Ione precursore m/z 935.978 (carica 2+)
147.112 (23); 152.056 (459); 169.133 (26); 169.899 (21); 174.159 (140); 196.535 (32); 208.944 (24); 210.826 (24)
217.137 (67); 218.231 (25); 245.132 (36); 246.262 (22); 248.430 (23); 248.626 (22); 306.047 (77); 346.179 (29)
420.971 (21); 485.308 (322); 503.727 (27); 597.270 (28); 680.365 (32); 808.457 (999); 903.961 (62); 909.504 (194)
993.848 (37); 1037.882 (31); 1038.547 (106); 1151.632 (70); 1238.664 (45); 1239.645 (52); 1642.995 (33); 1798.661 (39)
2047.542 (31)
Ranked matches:
* IMTASESLETPPEPIQK: firm, 99%
Modified residues: none | Calculated mass: 1869.9394 Da | Matched intensity: 59% | Bonds covered: 9 of 16 | Source protein: Breast cancer type 1 susceptibility protein homolog (brc-1, B6VQ60) | Order not fixed by the main ion series: I1-M2, A4-E6, P11-E13, P14-Q16
What each peak is:
ion	m/z
y1	147.112
a2	217.137
b2	245.132
b3	346.179
y4	485.308
y7	808.457
y8	909.504
y9	1038.547
y10	1151.632
y11	1238.664

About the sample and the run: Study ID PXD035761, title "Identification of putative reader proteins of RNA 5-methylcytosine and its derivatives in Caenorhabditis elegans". The sample was taken from Caenorhabditis elegans. Proteins were proteolysed with trypsin. The mass spectrometer used for acquisition was Q Exactive. Processing: isotope clusters collapsed and converted to charge 1; other peaks left as measured.